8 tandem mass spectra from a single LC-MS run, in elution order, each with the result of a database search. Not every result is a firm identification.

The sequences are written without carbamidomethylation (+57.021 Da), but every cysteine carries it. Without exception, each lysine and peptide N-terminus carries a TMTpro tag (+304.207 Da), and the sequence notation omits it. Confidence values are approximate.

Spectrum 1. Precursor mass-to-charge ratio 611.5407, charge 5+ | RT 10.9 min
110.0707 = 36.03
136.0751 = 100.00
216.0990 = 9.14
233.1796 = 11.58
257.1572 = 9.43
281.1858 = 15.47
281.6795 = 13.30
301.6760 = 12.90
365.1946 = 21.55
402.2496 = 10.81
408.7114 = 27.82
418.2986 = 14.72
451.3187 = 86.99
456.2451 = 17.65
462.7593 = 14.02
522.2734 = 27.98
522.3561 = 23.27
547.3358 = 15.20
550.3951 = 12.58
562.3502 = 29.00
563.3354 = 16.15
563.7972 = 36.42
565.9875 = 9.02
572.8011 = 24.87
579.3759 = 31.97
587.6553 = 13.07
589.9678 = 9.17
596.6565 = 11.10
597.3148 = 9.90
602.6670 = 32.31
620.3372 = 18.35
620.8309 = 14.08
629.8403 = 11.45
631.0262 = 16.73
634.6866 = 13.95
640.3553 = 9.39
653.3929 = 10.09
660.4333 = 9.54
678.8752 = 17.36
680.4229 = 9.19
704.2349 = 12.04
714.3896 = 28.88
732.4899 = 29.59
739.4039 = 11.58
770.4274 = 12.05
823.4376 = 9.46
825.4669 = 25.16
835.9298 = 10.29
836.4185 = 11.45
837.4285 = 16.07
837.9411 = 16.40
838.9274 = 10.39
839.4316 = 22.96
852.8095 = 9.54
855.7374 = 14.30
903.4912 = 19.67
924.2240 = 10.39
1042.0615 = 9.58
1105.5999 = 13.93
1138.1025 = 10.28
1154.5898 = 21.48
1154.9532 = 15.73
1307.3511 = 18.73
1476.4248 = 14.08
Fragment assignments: 451.3187 [y1 +K]; 579.3759 [y2 +Q]; 680.4229 [y3 +T]; 257.1572 [b2 2+ +AH]; 365.1946 [b4 2+ +TD]; 408.7114 [b5 2+ +S]; 522.2734 [b7 2+ +LN]; 572.8011 [b8 2+ +T]; 678.8752 [b10 2+ +LV]; 714.3896 [b11 2+ +A]; 903.4912 [b14 2+ +LHQ]; 602.6670 [b14 3+]; 640.3553 [b15 3+ +L]; 1105.5999 [b17 2+ +YQ]; 562.3502 [y2-NH3]; 281.6795 [y2-NH3 2+]; 825.4669 [y4-H2O]; 456.2451 [b6-H2O 2+]; 563.7972 [b8-H2O 2+]; 620.3372 [b9-H2O 2+]; 620.8309 [b9-NH3 2+]; 216.0990 [internal NT]; 110.0707 [immonium H]; 136.0751 [immonium Y]
Proposed peptides:
1. AHTDSLNTLVALHQLYQYTQK selected as M+1: 99%
Theoretical neutral mass: 3051.6639 Da | Share of listed intensity explained: 55% | Observed mass: 3052.667 Da (M+1 peak)

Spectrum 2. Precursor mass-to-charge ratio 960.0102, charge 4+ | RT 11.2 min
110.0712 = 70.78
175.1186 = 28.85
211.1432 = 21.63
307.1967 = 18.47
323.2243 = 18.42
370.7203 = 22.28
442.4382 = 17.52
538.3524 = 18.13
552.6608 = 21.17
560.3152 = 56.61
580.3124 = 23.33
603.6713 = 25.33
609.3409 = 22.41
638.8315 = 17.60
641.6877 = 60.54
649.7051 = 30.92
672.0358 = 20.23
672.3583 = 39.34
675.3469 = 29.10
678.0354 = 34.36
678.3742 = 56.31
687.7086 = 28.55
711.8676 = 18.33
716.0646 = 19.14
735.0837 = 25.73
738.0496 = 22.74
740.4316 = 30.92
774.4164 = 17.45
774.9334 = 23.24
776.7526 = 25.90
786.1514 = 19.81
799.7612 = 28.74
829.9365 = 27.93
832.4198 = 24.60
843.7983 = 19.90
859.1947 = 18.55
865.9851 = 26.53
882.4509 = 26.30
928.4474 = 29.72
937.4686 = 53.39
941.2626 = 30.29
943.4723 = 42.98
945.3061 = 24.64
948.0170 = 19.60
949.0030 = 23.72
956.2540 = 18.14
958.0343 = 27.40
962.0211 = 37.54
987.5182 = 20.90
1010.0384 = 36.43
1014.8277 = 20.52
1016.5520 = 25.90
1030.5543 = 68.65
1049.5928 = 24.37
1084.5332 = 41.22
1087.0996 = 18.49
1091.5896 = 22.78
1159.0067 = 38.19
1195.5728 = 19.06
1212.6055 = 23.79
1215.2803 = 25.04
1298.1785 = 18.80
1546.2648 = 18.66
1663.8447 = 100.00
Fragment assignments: 175.1186 [y1 +R]; 560.3152 [y5]; 675.3469 [y6 +D]; 774.4164 [y7 +V]; 937.4686 [y8 +Y]; 1084.5332 [y9 +F]; 1212.6055 [y10 +Q]; 711.8676 [y12 2+ +PL]; 1663.8447 [y15 +PGS]; 832.4198 [y15 2+]; 740.4316 [b4]; 370.7203 [b4 2+]; 603.6713 [b11 3+]; 962.0211 [b12 2+ +N]; 641.6877 [b12 3+]; 1030.5543 [b13 2+ +H]; 1087.0996 [b14 2+ +I]; 1195.5728 [y10-NH3]; 580.3124 [internal PGSPLQ]; 110.0712 [immonium H]
Proposed peptides:
1. GLHQMGIKYDGNHIPGSPLQFYVDAINSR selected as M+1: 90%
Theoretical neutral mass: 3835.0125 Da | Share of listed intensity explained: 41% | Observed mass: 3836.012 Da (M+1 peak)

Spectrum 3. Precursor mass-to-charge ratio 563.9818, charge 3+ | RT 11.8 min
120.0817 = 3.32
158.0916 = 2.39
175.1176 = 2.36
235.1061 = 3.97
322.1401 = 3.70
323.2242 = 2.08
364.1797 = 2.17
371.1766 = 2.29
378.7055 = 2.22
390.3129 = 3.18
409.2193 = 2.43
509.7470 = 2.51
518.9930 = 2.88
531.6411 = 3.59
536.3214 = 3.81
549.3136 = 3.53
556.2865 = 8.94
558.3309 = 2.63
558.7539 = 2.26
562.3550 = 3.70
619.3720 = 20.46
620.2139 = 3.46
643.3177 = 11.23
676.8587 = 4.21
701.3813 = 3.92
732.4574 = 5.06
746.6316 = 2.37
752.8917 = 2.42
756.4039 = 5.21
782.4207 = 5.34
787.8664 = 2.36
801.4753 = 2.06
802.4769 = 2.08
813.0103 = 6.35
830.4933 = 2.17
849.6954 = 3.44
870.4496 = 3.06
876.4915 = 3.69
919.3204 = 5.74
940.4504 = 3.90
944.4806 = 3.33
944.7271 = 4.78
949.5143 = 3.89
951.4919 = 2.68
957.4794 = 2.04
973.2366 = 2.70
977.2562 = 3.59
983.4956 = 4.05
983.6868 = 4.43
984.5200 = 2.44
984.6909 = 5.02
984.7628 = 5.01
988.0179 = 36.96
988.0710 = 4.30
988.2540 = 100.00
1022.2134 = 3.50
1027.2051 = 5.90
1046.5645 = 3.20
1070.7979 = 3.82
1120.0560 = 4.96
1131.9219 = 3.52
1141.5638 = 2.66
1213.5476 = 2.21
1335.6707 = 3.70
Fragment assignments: 175.1176 [y1 +R]; 409.2193 [y3 +SF]; 556.2865 [y4 +F]; 643.3177 [y5 +S]; 756.4039 [y6 +L]; 378.7055 [y6 2+]; 870.4496 [y7 +N]; 957.4794 [y8 +S]; 562.3550 [b3 +ISG]; 619.3720 [b4 +G]; 732.4574 [b5 +L]; 158.0916 [y1-NH3]; 940.4504 [y8-NH3]; 801.4753 [b6-H2O]; 322.1401 [internal SFS]; 120.0817 [immonium F]; 802.4769 [b6-H2O isotope]
Proposed peptides:
1. ISGGLSNLSFSFR selected as M+1: 99%
Theoretical neutral mass: 1687.9218 Da | Share of listed intensity explained: 22% | Observed mass: 1688.924 Da (M+1 peak)

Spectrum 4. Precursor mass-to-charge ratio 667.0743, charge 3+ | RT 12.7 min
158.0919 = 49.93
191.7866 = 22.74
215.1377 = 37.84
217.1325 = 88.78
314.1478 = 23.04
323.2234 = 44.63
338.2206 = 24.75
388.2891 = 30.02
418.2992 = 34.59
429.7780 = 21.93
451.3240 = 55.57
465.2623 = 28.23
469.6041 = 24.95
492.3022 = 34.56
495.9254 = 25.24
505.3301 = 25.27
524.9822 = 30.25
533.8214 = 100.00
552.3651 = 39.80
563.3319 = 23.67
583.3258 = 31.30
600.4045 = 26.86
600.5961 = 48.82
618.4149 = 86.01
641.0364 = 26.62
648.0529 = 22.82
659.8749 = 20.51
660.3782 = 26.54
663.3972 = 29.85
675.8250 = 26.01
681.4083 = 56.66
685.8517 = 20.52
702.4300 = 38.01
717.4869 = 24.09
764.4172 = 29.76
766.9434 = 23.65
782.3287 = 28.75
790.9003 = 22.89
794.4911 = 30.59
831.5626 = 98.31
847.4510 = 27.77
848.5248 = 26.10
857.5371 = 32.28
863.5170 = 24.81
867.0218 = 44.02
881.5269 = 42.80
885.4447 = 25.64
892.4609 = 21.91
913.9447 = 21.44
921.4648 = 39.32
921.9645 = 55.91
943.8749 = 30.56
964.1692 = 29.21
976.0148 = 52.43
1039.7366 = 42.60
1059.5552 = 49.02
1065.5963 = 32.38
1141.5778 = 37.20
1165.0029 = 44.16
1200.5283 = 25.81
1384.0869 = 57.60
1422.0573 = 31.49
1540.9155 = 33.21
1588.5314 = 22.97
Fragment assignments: 451.3240 [y1 +K]; 552.3651 [y2 +T]; 681.4083 [y3 +E]; 794.4911 [y4 +I]; 881.5269 [y5 +S]; 563.3319 [y7 2+ +PF]; 418.2992 [b1 +I]; 505.3301 [b2 +S]; 618.4149 [b3 +I]; 717.4869 [b4 +V]; 663.3972 [y3-H2O]; 863.5170 [y5-H2O]; 600.4045 [b3-H2O]
Proposed peptides:
1. ISIVRPFSIETK selected as M+1: 90%
Theoretical neutral mass: 1997.2170 Da | Share of listed intensity explained: 21% | Observed mass: 1998.201 Da (M+1 peak)

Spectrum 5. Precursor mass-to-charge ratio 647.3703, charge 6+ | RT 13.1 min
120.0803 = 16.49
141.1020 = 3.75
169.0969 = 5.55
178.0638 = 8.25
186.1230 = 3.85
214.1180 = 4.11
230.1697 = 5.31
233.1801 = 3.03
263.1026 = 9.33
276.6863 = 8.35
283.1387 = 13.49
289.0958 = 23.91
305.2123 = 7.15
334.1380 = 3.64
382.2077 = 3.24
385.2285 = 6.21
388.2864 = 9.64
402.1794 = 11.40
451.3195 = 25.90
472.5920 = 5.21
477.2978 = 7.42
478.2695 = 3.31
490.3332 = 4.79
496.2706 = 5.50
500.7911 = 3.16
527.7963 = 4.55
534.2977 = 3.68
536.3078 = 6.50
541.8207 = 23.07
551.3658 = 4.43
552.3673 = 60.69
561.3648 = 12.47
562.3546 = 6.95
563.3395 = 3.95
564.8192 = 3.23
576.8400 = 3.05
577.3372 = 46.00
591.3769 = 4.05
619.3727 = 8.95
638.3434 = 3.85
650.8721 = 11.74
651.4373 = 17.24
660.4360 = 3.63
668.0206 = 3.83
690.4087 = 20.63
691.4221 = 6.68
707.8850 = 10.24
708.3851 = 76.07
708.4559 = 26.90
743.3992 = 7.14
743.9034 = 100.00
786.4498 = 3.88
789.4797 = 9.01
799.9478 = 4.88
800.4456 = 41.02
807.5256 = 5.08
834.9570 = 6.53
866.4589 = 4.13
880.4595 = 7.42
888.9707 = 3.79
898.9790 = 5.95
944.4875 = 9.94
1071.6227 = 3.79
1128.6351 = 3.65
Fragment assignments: 451.3195 [y1 +K]; 552.3673 [y2 +T]; 276.6863 [y2 2+]; 651.4373 [y3 +V]; 708.4559 [y4 +G]; 807.5256 [y5 +V]; 477.2978 [b3 2+ +SKE]; 541.8207 [b4 2+ +E]; 577.3372 [b5 2+ +A]; 650.8721 [b6 2+ +F]; 708.3851 [b7 2+ +D]; 743.9034 [b8 2+ +A]; 800.4456 [b9 2+ +I]; 880.4595 [b10 2+ +C]; 944.4875 [b11 2+ +Q]; 141.1020 [internal PA-CO]; 169.0969 [internal PA]; 186.1230 [internal NV-CO]; 214.1180 [internal NV]; 263.1026 [internal FD]; 283.1387 [internal PAN]; 289.0958 [internal CQ]; 334.1380 [internal AFD]; 382.2077 [internal PANV]; 402.1794 [internal ICQ]; 490.3332 [internal GK]; 561.3648 [internal AGK]; 562.3546 [internal KE]; 619.3727 [internal GKE]; 660.4360 [internal VAGK]; 690.4087 [internal AGKE]; 120.0803 [immonium F]; 305.2123 [whole tag]
Proposed peptides:
1. SKEEAFDAICQLVAGKEPANVGVTK selected as M+1: 98%
Theoretical neutral mass: 3877.1766 Da | Share of listed intensity explained: 80% | Observed mass: 3878.178 Da (M+1 peak)

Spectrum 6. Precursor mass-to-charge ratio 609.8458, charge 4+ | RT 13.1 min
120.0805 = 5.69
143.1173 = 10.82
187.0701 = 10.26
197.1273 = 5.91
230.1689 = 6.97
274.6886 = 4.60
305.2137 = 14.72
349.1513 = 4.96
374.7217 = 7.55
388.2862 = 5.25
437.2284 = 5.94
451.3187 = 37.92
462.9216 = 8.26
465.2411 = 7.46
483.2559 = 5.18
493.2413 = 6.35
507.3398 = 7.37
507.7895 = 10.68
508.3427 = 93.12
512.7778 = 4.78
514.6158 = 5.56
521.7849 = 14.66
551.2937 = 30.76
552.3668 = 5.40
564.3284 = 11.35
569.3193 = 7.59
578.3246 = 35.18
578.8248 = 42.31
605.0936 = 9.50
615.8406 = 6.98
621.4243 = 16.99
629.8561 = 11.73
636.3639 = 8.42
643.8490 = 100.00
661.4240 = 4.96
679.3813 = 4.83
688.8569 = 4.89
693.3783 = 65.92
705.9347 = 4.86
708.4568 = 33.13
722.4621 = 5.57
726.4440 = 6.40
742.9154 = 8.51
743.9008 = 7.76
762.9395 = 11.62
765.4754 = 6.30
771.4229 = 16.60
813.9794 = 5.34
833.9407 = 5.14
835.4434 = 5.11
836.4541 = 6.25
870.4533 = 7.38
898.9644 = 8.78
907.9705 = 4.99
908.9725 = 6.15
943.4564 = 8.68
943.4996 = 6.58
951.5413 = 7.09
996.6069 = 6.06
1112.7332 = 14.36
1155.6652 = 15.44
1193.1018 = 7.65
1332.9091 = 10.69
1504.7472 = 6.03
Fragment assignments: 451.3187 [y1 +K]; 508.3427 [y2 +G]; 621.4243 [y3 +L]; 765.4754 [y5 +SG]; 951.5413 [y7 +GE]; 521.7849 [b6 2+]; 1155.6652 [b7 +L]; 578.3246 [b7 2+]; 643.8490 [b8 2+ +M]; 693.3783 [b9 2+ +V]; 742.9154 [b10 2+ +V]; 771.4229 [b11 2+ +G]; 907.9705 [b14 2+ +ESG]; 661.4240 [y4-NH3]; 512.7778 [b6-H2O 2+]; 569.3193 [b7-H2O 2+]; 870.4533 [b13-H2O 2+]; 898.9644 [b14-H2O 2+]; 605.0936 [precursor-H2O 4+]; 187.0701 [internal GE]; 120.0805 [immonium F]; 305.2137 [whole tag]; 578.8248 [b7 2+ isotope]
Proposed peptides:
1. RGFEFTLMVVGESGLGK selected as M+1: 98%
Theoretical neutral mass: 2434.3539 Da | Share of listed intensity explained: 61% | Observed mass: 2435.354 Da (M+1 peak)

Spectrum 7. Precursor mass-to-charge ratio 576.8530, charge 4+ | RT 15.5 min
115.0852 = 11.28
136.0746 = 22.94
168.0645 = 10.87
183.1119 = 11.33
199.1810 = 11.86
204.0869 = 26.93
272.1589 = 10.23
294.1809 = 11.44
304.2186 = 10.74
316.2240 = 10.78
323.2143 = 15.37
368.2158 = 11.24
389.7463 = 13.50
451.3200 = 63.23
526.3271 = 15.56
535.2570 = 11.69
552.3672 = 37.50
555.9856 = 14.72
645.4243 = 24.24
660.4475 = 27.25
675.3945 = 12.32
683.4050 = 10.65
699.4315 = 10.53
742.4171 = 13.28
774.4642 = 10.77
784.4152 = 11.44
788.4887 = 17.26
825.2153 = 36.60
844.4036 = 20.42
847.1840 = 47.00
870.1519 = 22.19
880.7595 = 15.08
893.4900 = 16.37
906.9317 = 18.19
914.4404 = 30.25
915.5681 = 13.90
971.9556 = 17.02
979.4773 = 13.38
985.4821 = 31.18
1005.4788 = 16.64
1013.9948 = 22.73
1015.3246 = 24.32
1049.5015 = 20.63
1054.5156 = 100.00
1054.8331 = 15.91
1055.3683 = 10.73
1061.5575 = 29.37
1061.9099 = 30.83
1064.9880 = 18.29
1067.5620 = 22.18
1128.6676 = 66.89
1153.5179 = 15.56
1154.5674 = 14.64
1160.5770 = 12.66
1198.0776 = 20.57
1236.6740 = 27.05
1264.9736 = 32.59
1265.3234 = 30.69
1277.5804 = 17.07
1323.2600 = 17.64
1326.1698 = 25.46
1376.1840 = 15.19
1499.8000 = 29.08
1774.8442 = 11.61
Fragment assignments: none
Proposed peptides: none found
Observed mass: 2303.383 Da

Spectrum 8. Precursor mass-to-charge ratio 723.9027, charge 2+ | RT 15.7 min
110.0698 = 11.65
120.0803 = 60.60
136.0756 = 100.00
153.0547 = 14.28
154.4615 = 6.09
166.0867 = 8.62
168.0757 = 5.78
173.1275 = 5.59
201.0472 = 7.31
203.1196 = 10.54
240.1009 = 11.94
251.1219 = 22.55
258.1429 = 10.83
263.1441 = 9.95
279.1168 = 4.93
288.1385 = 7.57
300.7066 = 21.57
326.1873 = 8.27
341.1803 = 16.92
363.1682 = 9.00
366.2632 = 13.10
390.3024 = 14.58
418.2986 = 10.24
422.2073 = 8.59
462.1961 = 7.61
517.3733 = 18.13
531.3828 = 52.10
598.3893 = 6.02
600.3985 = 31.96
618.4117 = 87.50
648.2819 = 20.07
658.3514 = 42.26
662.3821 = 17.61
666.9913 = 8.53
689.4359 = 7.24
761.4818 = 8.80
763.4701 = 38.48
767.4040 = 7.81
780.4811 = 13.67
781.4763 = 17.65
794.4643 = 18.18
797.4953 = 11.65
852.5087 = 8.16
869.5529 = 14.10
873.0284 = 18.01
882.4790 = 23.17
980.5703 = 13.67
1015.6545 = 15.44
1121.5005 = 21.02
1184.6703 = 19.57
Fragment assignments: 263.1441 [y2 +ML]; 418.2986 [b1 +I]; 531.3828 [b2 +I]; 618.4117 [b3 +S]; 781.4763 [b4 +Y]; 852.5087 [b5 +A]; 980.5703 [b6 +Q]; 1184.6703 [b8 +GF]; 600.3985 [b3-H2O]; 763.4701 [b4-H2O]; 390.3024 [a1]; 251.1219 [internal FM-CO]; 279.1168 [internal FM]; 363.1682 [internal YAQ]; 120.0803 [immonium F]; 136.0756 [immonium Y]
Proposed peptides:
1. IISYAQGFML: 99%
Theoretical neutral mass: 1445.7913 Da | Share of listed intensity explained: 53% | Observed mass: 1445.791 Da

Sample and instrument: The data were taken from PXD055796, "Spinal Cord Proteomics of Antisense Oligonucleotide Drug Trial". Species: Homo sapiens. The sample: run type: fraction series; material: spinal cord tissue; extract: high-pH reversed-phase peptide fraction; fraction: 28. Digestion was done with trypsin. These are HCD spectra acquired on Orbitrap Astral.